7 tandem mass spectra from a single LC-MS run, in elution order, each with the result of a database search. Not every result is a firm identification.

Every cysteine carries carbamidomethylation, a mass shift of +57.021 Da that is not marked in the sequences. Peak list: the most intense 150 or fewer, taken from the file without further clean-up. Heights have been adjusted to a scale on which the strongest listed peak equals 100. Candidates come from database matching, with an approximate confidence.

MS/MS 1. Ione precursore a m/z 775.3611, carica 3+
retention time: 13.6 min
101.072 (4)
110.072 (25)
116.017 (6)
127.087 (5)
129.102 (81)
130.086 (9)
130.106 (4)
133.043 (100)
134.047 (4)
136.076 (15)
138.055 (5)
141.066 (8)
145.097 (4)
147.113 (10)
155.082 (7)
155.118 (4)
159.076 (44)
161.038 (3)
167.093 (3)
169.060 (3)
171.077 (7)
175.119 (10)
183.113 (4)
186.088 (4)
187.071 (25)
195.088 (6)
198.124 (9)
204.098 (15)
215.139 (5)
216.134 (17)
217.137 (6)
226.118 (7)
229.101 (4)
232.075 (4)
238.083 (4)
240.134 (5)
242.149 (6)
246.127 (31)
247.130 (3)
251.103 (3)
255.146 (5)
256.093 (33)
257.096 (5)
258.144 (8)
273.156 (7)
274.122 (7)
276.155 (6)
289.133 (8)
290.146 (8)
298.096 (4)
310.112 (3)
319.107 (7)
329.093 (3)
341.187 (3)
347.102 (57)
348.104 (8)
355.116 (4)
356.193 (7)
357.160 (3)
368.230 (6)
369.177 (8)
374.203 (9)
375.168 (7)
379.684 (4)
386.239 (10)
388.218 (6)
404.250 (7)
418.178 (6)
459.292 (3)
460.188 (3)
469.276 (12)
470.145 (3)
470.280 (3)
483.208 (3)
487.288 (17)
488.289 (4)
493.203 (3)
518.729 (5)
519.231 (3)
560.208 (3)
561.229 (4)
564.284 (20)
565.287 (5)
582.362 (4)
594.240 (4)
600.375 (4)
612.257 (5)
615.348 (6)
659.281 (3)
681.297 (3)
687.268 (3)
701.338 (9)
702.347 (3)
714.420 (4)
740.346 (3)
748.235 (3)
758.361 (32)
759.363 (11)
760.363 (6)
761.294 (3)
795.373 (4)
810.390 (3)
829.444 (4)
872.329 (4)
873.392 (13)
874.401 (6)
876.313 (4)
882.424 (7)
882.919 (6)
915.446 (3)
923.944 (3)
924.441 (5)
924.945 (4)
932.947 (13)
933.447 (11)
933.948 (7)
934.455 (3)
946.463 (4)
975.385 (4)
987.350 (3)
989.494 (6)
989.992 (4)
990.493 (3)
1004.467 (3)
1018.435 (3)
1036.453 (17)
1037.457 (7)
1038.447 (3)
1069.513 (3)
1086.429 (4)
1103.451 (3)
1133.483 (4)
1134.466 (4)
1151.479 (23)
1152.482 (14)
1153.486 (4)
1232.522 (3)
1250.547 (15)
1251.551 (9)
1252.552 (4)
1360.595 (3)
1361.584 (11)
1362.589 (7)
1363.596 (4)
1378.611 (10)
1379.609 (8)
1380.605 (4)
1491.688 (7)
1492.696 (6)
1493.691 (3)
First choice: DACLTGSKIQVDYDGHCKEK
How sure: 99%
Competing matches: -
PTMs: only the fixed ones; Monoisotopic mass: 2323.0573 Da; Mass error: +1.8 ppm; Neutral mass: 2323.061 Da
Interpreted peaks: 147.113 y1, 276.155 y2, 404.250 y3, 564.284 y4, 701.338 y5, 758.361 y6, 379.684 y6++, 873.392 y7, 1036.453 y8, 518.729 y8++, 1151.479 y9, 1250.547 y10, 1378.611 y11, 1491.688 y12, 810.390 y13++, 882.424 y15++, 932.947 y16++, 989.494 y17++, 1069.513 y18++, 187.071 b2, 347.102 b3, 460.188 b4, 561.229 b5, 946.463 b9, 129.102 y1-H2O, 130.086 y1-NH3, 258.144 y2-H2O, 386.239 y3-H2O, 740.346 y6-H2O, 1018.435 y8-H2O, 1360.595 y11-H2O, 1361.584 y11-NH3, 681.297 y11-NH3++, 923.944 y16-H2O++, 924.441 y16-NH3++, 169.060 b2-H2O, 329.093 b3-H2O, 159.076 a2, 319.107 a3, 167.093 internal GH-CO, 195.088 internal GH, 198.124 internal SK-H2O, 215.139 internal LT, 216.134 internal SK, 232.075 internal AC, 242.149 internal IQ, 246.127 internal CL-CO, 255.146 internal GSK-H2O, 273.156 internal GSK, 274.122 internal CL, 289.133 internal CK, 298.096 internal HC, 310.112 internal DGH, 355.116 internal GHC, 357.160 internal CLT-H2O, 374.203 internal TGSK, 375.168 internal CLT, 418.178 internal CKE, 470.145 internal DGHC, 101.072 Imm-Q, 110.072 Imm-H, 133.043 Imm-C(cam), 136.076 Imm-Y, 130.106 y1-H2O M+1, 134.047 Imm-C(cam) M+1, 217.137 internal SK M+1, 247.130 internal CL-CO M+1, 348.104 b3 M+1, 519.231 y8++ M+1, 565.287 y4 M+1, 702.347 y5 M+1, 759.363 y6 M+1, 760.363 y6 M+2, 874.401 y7 M+1, 882.919 y15++ M+1, 924.945 y16-NH3++ M+1, 933.447 y16++ M+1, 933.948 y16++ M+2, 934.455 y16++ M+3, 989.992 y17++ M+1, 990.493 y17++ M+2, 1037.457 y8 M+1, 1152.482 y9 M+1, 1153.486 y9 M+2, 1251.551 y10 M+1, 1252.552 y10 M+2, 1362.589 y11-NH3 M+1, 1363.596 y11-NH3 M+2, 1379.609 y11 M+1, 1380.605 y11 M+2, 1492.696 y12 M+1, 1493.691 y12 M+2

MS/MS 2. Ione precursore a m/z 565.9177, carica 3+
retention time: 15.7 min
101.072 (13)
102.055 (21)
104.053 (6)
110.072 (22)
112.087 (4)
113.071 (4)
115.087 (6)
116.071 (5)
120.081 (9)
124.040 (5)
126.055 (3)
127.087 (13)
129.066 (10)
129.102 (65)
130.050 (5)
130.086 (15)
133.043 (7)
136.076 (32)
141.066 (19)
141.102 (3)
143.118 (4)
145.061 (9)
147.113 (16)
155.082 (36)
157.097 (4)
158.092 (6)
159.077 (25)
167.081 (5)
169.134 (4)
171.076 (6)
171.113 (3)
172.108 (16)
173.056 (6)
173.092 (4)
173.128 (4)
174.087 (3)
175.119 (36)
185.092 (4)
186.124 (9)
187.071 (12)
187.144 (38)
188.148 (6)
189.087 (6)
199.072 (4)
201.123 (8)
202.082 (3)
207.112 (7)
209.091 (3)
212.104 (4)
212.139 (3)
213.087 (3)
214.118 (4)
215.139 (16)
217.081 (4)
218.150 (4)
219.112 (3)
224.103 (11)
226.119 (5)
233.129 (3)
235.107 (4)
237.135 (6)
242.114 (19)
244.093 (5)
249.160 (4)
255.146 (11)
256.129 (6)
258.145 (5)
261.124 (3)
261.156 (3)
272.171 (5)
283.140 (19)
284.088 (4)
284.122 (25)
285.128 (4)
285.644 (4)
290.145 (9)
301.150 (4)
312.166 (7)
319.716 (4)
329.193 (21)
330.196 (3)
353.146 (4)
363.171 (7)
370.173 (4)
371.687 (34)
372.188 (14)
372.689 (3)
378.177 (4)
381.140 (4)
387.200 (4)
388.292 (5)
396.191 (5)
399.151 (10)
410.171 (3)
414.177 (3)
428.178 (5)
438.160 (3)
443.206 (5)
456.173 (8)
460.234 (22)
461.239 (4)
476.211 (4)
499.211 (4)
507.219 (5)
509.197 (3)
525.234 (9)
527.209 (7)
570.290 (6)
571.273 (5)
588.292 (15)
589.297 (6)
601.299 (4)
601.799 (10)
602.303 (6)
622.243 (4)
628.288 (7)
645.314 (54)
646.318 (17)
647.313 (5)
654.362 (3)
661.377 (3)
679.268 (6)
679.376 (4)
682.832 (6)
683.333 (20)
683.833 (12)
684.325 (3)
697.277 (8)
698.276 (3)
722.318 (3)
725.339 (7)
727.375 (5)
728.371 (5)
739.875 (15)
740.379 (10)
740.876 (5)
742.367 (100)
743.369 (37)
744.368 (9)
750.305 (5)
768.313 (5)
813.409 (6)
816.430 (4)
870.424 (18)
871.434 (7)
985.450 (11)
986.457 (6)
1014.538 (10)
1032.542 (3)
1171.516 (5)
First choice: GEPGSPGEN[Deamidated]GAPGQMGPR
How sure: 99%
Competing matches: -
PTMs: deamidation on N9; Monoisotopic mass: 1694.7318 Da; Mass error: -0.3 ppm; Neutral mass: 1694.731 Da
Interpreted peaks: 175.119 y1, 272.171 y2, 329.193 y3, 460.234 y4, 588.292 y5, 645.314 y6, 742.367 y7, 371.687 y7++, 813.409 y8, 870.424 y9, 985.450 y10, 1171.516 y12, 187.071 b2, 284.122 b3, 428.178 b5, 525.234 b6, 158.092 y1-NH3, 255.146 y2-NH3, 312.166 y3-NH3, 443.206 y4-NH3, 628.288 y6-NH3, 725.339 y7-NH3, 363.171 y7-NH3++, 410.171 b5-H2O, 507.219 b6-H2O, 159.077 a2, 256.129 a3, 224.103 internal PGS-H2O, 226.119 internal GAP, 242.114 internal PGS, 244.093 internal N[Deamidated]GA, 283.140 internal PGQ, 399.151 internal PGEN[Deamidated], 456.173 internal PGEN[Deamidated]G, 527.209 internal PGEN[Deamidated]GA, 101.072 Imm-Q, 102.055 Imm-E, 104.053 Imm-M, 112.087 Imm-R-NH3, 285.128 b3 M+1, 330.196 y3 M+1, 372.188 y7++ M+1, 372.689 y7++ M+2, 461.239 y4 M+1, 589.297 y5 M+1, 646.318 y6 M+1, 743.369 y7 M+1, 744.368 y7 M+2, 871.434 y9 M+1, 986.457 y10 M+1

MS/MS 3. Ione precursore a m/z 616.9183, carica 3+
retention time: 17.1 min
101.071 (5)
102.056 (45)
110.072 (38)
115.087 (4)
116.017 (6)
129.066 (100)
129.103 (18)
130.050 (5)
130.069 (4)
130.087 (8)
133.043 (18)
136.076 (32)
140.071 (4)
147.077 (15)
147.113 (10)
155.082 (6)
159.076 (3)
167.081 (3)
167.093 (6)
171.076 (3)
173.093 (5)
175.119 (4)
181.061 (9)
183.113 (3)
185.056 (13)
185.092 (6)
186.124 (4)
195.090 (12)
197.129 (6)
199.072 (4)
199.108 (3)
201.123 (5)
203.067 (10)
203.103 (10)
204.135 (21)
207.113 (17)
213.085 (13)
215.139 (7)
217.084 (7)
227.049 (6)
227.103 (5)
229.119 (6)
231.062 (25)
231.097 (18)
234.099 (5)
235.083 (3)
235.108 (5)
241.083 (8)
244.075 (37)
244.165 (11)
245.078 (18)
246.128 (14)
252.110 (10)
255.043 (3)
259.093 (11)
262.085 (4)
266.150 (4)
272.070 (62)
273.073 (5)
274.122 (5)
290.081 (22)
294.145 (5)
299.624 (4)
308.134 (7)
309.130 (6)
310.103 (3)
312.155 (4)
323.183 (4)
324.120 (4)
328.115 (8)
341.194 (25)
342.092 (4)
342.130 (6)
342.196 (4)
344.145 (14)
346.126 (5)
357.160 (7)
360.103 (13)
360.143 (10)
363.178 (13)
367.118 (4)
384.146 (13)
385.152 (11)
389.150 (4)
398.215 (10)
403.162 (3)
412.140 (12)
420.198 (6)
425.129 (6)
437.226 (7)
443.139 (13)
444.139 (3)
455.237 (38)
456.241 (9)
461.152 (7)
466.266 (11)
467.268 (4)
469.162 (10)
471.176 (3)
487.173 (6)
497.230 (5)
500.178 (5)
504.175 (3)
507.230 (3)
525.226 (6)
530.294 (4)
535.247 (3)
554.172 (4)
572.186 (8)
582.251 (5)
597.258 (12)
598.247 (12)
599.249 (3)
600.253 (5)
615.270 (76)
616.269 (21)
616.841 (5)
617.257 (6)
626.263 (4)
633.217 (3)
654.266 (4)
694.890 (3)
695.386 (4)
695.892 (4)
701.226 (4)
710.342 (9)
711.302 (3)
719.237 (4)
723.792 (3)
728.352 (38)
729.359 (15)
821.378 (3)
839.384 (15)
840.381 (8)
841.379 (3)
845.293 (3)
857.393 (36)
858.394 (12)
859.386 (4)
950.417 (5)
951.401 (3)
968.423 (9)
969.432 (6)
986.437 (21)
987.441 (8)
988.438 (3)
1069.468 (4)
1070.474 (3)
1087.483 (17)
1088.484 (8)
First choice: ECIDDETEEICGGHGK
How sure: 99%
Competing matches: -
PTMs: only the fixed ones; Monoisotopic mass: 1847.7302 Da; Mass error: +1.6 ppm; Neutral mass: 1847.733 Da
Interpreted peaks: 147.113 y1, 204.135 y2, 341.194 y3, 398.215 y4, 455.237 y5, 615.270 y6, 308.134 y6++, 728.352 y7, 857.393 y8, 986.437 y9, 1087.483 y10, 723.792 y13++, 290.081 b2, 403.162 b3, 633.217 b5, 129.103 y1-H2O, 130.087 y1-NH3, 186.124 y2-H2O, 323.183 y3-H2O, 598.247 y6-NH3, 299.624 y6-NH3++, 839.384 y8-H2O, 420.198 y8-H2O++, 968.423 y9-H2O, 1069.468 y10-H2O, 600.253 y11-NH3++, 272.070 b2-H2O, 500.178 b4-H2O, 845.293 b7-H2O, 102.056 a1, 262.085 a2, 201.123 internal ID-CO, 203.067 internal DD-CO, 203.103 internal ET-CO, 213.085 internal ET-H2O, 217.084 internal DE-CO, 229.119 internal ID, 231.062 internal DD, 231.097 internal ET, 241.083 internal EE-H2O, 245.078 internal DE, 246.128 internal CI-CO, 252.110 internal GGH, 259.093 internal EE, 274.122 internal CI, 309.130 internal GGHG, 328.115 internal DET-H2O, 342.092 internal DDE-H2O, 342.130 internal ETE-H2O, 344.145 internal IDD, 346.126 internal DET, 360.103 internal DDE, 360.143 internal ETE, 389.150 internal CID, 412.140 internal CGGH, 461.152 internal DDET, 504.175 internal CIDD, 110.072 Imm-H, 133.043 Imm-C(cam), 273.073 b2-H2O M+1, 342.196 y3 M+1, 456.241 y5 M+1, 599.249 y6-NH3 M+1, 616.269 y6 M+1, 729.359 y7 M+1, 840.381 y8-H2O M+1, 841.379 y8-H2O M+2, 858.394 y8 M+1, 969.432 y9-H2O M+1, 987.441 y9 M+1, 988.438 y9 M+2, 1070.474 y10-H2O M+1, 1088.484 y10 M+1

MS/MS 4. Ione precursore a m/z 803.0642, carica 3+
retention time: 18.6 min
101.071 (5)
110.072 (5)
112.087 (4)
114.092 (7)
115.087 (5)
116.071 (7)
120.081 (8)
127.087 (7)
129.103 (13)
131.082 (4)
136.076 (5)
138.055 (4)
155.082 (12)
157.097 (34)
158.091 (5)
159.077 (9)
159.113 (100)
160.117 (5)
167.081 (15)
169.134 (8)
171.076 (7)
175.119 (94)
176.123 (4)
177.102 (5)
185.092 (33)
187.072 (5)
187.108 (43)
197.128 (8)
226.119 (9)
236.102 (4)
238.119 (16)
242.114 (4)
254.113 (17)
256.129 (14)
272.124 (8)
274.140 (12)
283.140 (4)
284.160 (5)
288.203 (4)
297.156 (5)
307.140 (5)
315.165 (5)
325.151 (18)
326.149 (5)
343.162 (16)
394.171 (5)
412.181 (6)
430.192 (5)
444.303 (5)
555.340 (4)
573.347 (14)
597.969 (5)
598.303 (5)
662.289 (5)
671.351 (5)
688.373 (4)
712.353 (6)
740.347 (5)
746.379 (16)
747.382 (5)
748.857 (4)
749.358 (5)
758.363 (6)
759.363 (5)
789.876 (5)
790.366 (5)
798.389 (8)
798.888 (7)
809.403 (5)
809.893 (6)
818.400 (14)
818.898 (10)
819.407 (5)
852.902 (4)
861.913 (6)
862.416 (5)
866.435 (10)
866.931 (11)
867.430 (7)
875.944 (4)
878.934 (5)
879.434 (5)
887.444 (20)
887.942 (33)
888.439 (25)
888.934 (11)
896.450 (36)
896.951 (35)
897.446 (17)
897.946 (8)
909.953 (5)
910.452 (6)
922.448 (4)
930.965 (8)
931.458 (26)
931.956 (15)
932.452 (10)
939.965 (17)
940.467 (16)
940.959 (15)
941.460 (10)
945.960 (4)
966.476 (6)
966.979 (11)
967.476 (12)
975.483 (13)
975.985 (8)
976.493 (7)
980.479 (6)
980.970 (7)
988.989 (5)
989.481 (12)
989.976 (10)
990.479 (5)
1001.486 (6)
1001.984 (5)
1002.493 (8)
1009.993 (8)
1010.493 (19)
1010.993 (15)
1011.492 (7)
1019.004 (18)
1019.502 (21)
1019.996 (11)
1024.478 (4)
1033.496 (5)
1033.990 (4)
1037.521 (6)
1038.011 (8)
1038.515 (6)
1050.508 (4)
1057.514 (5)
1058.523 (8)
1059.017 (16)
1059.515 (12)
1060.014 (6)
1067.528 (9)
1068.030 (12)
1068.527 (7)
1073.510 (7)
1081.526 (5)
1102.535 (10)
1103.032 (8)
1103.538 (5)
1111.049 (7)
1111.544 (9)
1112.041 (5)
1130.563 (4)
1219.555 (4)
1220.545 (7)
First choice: SVSPSASPVVCYQSNRDELRR
How sure: 99%
Competing matches: -
PTMs: only the fixed ones; Monoisotopic mass: 2406.1710 Da; Mass error: -0.1 ppm; Neutral mass: 2406.171 Da
Interpreted peaks: 175.119 y1, 444.303 y3, 573.347 y4, 688.373 y5, 748.857 y11++, 798.389 y12++, 896.450 y14++, 939.965 y15++, 975.483 y16++, 1019.004 y17++, 1067.528 y18++, 1111.049 y19++, 187.108 b2, 274.140 b3, 158.091 y1-NH3, 555.340 y4-H2O, 671.351 y5-NH3, 740.347 y11-NH3++, 789.876 y12-NH3++, 887.444 y14-H2O++, 887.942 y14-NH3++, 930.965 y15-H2O++, 931.458 y15-NH3++, 966.476 y16-H2O++, 966.979 y16-NH3++, 1009.993 y17-H2O++, 1010.493 y17-NH3++, 1058.523 y18-H2O++, 1059.017 y18-NH3++, 1102.535 y19-NH3++, 256.129 b3-H2O, 159.113 a2, 131.082 internal SA-CO, 157.097 internal SP-CO, 159.077 internal SA, 167.081 internal SP-H2O, 169.134 internal PV-CO, 185.092 internal SP, 197.128 internal PV, 254.113 internal SPS-H2O, 272.124 internal SPS, 284.160 internal VSP, 343.162 internal SPSA, 101.071 Imm-Q, 112.087 Imm-R-NH3, 136.076 Imm-Y, 160.117 a2 M+1, 176.123 y1 M+1, 749.358 y11++ M+1, 798.888 y12++ M+1, 888.439 y14-NH3++ M+1, 888.934 y14-NH3++ M+2, 896.951 y14++ M+1, 897.446 y14++ M+2, 897.946 y14++ M+3, 931.956 y15-NH3++ M+1, 932.452 y15-NH3++ M+2, 940.467 y15++ M+1, 967.476 y16-NH3++ M+1, 975.985 y16++ M+1, 976.493 y16++ M+2, 1010.993 y17-NH3++ M+1, 1011.492 y17-NH3++ M+2, 1019.502 y17++ M+1, 1019.996 y17++ M+2, 1059.515 y18-NH3++ M+1, 1060.014 y18-NH3++ M+2, 1068.030 y18++ M+1, 1068.527 y18++ M+2, 1103.032 y19-NH3++ M+1, 1103.538 y19-NH3++ M+2, 1111.544 y19++ M+1, 1112.041 y19++ M+2

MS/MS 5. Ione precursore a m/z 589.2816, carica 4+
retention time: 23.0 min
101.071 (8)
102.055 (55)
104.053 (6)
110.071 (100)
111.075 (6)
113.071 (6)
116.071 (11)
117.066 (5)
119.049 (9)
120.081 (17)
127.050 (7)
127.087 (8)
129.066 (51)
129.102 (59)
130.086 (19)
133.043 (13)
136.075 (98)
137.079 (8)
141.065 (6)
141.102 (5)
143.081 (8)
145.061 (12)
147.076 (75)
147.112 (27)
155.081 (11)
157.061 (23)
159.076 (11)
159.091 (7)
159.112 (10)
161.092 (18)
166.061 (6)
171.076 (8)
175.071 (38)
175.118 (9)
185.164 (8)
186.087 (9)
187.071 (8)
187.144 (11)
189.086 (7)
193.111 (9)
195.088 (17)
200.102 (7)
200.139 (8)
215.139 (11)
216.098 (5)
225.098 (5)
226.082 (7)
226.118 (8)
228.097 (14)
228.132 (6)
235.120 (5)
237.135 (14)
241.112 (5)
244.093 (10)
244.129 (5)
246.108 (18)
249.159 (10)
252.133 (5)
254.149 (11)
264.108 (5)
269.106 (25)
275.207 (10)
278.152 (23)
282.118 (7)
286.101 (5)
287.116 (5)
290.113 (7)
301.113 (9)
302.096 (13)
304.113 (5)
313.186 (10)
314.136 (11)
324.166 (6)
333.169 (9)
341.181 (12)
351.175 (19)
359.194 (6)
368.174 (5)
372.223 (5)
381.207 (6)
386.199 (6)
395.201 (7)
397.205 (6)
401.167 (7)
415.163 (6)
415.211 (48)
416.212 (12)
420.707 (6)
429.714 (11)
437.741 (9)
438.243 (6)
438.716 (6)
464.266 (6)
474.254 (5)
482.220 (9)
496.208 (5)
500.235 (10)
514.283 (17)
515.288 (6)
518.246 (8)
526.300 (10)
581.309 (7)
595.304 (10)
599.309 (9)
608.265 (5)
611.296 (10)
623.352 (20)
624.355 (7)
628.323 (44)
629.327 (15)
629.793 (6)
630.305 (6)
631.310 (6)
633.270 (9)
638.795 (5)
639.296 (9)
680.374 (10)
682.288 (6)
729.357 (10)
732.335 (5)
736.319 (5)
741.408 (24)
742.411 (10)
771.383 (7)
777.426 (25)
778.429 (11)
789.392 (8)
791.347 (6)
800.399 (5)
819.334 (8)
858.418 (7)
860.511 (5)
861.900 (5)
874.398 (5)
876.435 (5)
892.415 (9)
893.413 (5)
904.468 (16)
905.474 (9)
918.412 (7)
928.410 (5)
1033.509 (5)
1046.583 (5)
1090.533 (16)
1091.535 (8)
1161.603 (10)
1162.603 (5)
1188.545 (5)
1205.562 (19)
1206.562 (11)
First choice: SSSGTLVHGHSVN[Deamidated]GEYLNVHMK
How sure: 90%
Competing matches: -
PTMs: deamidation on N13; Monoisotopic mass: 2353.1121 Da; Mass error: -6.3 ppm; Neutral mass: 2353.097 Da
Interpreted peaks: 147.112 y1, 278.152 y2, 415.211 y3, 514.283 y4, 628.323 y5, 741.408 y6, 904.468 y7, 1033.509 y8, 1090.533 y9, 1205.562 y10, 861.900 y15++, 175.071 b2, 129.102 y1-H2O, 130.086 y1-NH3, 611.296 y5-NH3, 157.061 b2-H2O, 244.093 b3-H2O, 301.113 b4-H2O, 147.076 a2, 117.066 internal SG-CO, 127.050 internal SG-H2O, 141.065 internal GT-H2O, 145.061 internal SG, 159.076 internal GT, 187.071 internal GE, 187.144 internal TL-CO, 195.088 internal HG, 200.139 internal LN-CO, 215.139 internal TL, 225.098 internal HS, 228.097 internal SGT-H2O, 228.132 internal LN, 237.135 internal VH, 241.112 internal HM-CO, 246.108 internal SGT, 264.108 internal GHS-H2O, 269.106 internal HM, 282.118 internal GHS, 302.096 internal N[Deamidated]GE, 324.166 internal HSV, 351.175 internal NVH, 359.194 internal SGTL, 368.174 internal VHM, 401.167 internal VN[Deamidated]GE, 482.220 internal NVHM, 102.055 Imm-E, 104.053 Imm-M, 110.071 Imm-H, 136.075 Imm-Y, 111.075 Imm-H M+1, 137.079 Imm-Y M+1, 416.212 y3 M+1, 515.288 y4 M+1, 629.327 y5 M+1, 742.411 y6 M+1, 905.474 y7 M+1, 1091.535 y9 M+1, 1206.562 y10 M+1

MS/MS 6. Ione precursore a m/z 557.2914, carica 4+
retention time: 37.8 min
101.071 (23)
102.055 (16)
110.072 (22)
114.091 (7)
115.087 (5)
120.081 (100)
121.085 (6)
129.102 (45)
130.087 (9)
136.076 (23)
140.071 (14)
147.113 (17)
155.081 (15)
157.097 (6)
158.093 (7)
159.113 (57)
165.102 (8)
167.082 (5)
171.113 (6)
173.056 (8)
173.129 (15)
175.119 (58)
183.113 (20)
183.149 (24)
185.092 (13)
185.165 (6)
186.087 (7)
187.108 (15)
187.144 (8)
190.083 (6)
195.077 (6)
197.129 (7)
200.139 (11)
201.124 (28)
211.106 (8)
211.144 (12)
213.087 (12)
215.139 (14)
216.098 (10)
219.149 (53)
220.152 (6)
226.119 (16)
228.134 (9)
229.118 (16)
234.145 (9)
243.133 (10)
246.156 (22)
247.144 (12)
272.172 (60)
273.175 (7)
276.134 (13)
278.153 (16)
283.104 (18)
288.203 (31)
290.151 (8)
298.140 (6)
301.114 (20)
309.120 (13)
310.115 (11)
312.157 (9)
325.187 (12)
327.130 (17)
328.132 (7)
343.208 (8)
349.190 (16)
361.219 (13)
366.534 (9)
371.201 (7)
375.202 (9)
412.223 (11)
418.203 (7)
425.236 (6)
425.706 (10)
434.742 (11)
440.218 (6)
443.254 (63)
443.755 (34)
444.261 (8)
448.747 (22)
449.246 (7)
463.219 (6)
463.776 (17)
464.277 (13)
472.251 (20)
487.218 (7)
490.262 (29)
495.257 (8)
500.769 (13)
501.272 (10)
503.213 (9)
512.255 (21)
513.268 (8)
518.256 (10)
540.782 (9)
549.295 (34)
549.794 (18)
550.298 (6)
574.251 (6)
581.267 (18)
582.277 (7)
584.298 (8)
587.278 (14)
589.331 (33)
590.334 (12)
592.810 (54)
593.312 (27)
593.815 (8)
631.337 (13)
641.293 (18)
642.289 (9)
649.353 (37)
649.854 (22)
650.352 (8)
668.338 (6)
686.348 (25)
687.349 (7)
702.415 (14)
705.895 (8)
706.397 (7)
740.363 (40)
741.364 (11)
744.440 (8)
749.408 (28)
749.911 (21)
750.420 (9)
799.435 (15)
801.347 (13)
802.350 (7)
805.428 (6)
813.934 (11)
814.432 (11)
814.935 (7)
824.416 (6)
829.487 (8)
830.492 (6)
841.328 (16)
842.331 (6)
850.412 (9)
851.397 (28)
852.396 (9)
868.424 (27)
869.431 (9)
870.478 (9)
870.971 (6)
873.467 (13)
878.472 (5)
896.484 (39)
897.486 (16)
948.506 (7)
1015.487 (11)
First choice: SVN[Deamidated]GQIESLISPDGSRKNPAR
How sure: 85%
Competing matches: SVNGQ[Deamidated]IESLISPDGSRKNPAR (confidence 10%)
The peaks do not settle the modification site.
PTMs: deamidation on N3; Monoisotopic mass: 2225.1400 Da; Mass error: -1.6 ppm; Neutral mass: 2225.136 Da
Interpreted peaks (first sequence): 175.119 y1, 246.156 y2, 343.208 y3, 443.254 y8++, 500.769 y9++, 549.295 y10++, 366.534 y10+++, 592.810 y11++, 649.353 y12++, 705.895 y13++, 749.408 y14++, 813.934 y15++, 870.478 y16++, 187.108 b2, 487.218 b5, 158.093 y1-NH3, 434.742 y8-NH3++, 540.782 y10-NH3++, 584.298 y11-NH3++, 159.113 a2, 301.114 internal N[Deamidated]GQ, 101.071 Imm-Q, 102.055 Imm-E, 443.755 y8++ M+1, 444.261 y8++ M+2, 501.272 y9++ M+1, 549.794 y10++ M+1, 550.298 y10++ M+2, 593.312 y11++ M+1, 593.815 y11++ M+2, 649.854 y12++ M+1, 650.352 y12++ M+2, 706.397 y13++ M+1, 749.911 y14++ M+1, 814.432 y15++ M+1, 814.935 y15++ M+2

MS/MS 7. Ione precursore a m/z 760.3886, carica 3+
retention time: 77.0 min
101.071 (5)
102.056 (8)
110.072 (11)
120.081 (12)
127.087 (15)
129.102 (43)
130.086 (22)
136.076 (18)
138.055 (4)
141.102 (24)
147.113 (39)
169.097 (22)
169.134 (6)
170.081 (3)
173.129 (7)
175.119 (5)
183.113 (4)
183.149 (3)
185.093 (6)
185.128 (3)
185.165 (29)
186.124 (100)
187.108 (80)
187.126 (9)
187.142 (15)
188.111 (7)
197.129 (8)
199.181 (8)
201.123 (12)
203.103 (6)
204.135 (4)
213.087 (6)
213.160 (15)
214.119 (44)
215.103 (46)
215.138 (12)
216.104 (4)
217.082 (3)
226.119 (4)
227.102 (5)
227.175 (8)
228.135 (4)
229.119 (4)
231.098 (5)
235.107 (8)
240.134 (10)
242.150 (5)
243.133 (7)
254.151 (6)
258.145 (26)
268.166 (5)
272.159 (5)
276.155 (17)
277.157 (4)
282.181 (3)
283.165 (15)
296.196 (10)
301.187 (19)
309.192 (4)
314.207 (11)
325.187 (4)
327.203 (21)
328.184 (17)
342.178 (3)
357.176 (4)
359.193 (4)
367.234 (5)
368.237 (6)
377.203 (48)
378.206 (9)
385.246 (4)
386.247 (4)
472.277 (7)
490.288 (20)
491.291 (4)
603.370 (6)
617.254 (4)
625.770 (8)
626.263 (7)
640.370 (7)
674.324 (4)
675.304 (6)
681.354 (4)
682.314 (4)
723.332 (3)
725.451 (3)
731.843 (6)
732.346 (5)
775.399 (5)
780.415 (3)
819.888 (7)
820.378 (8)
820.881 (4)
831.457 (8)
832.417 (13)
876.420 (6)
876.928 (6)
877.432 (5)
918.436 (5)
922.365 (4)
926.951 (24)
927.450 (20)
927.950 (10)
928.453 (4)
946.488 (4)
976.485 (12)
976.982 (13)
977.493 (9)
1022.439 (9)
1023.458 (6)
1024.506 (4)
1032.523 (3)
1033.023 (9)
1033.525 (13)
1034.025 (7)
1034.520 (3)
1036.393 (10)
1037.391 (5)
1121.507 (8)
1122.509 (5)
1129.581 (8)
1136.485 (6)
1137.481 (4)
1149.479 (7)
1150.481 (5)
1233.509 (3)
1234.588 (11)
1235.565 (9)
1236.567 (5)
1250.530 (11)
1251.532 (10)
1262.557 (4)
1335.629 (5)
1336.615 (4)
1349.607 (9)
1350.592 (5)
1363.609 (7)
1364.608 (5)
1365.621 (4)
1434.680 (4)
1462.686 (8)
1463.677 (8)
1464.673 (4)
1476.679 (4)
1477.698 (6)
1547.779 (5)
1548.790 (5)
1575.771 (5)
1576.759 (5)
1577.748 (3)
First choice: NVLVTLYERDEDNNLLTEK at M+1
How sure: 80%
Competing matches: N[Deamidated]VLVTLYERDEDNNLLTEK (confidence 10%)
The extra dalton could be deamidation or an isotope peak.
Neutral mass: 2278.144 Da (M+1 peak)
Interpreted peaks (first sequence): 147.113 y1, 276.155 y2, 377.203 y3, 490.288 y4, 603.370 y5, 831.457 y7, 946.488 y8, 819.888 y13++, 876.420 y14++, 926.951 y15++, 976.485 y16++, 1033.023 y17++, 214.119 b2, 327.203 b3, 129.102 y1-H2O, 130.086 y1-NH3, 258.145 y2-H2O, 359.193 y3-H2O, 472.277 y4-H2O, 918.436 y15-NH3++, 1024.506 y17-NH3++, 309.192 b3-H2O, 186.124 a2, 296.196 internal LVT-H2O, 314.207 internal LVT, 342.178 internal NNL, 102.056 Imm-E, 136.076 Imm-Y, 187.126 a2 M+1, 277.157 y2 M+1, 378.206 y3 M+1, 491.291 y4 M+1, 876.928 y14++ M+1, 877.432 y14++ M+2, 927.450 y15++ M+1, 927.950 y15++ M+2, 928.453 y15++ M+3, 976.982 y16++ M+1, 1033.525 y17++ M+1, 1034.025 y17++ M+2, 1034.520 y17++ M+3

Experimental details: The sample analysed here came from Homo sapiens. Proteome profiling of primary human endothelial cells and fibroblasts stimulated with interleukin 1-beta, fractionated into secreted, cytoplasmic and nuclear proteins, to define cell type-specific inflammatory signatures. This dataset holds the secreted proteins (supernatant) of untreated dermal fibroblasts, in three biological replicates, each injected twice. Sample details: strain: normal human dermal fibroblasts (primary); material: cell culture supernatant (secreted proteins); treatment: untreated control; method: label-free DDA, Q Exactive. The sample was digested using trypsin. Fragment ions were generated by HCD.